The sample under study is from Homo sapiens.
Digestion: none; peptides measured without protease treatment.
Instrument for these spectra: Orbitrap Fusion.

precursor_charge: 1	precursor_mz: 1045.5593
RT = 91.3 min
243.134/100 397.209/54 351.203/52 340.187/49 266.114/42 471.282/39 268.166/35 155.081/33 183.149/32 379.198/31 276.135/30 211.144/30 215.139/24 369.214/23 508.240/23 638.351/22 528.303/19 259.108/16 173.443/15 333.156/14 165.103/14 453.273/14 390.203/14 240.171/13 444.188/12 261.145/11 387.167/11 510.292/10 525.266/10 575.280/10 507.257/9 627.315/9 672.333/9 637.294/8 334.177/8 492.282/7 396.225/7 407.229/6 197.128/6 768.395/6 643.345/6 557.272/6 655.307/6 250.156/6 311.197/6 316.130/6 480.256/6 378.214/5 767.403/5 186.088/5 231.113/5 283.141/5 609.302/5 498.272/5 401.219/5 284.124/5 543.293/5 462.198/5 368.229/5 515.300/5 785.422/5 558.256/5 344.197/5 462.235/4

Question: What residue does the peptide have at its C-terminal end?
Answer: Residue: leucine or isoleucine (L/I).

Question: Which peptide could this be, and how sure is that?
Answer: LEFQGPLEI
Confidence: almost certain

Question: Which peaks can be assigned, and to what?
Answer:
y_2 261.15
y_4 471.28
y_5 528.30
b_2 243.13
b_3 390.20
b_5 575.28
b_6 672.33
b_7 785.42
y_4-H2O 453.27
y_5-H2O 510.29
y_6-H2O 638.35
b_5-H2O 557.27
b_5-NH3 558.26
b_6-NH3 655.31
b_7-H2O 767.40
b_7-NH3 768.40
a_2 215.14
GPL internal 268.17
QGP internal 283.14
FQG internal 333.16
PLE internal 340.19
QGPL internal 396.23
GPLE internal 397.21
EFQG internal 462.20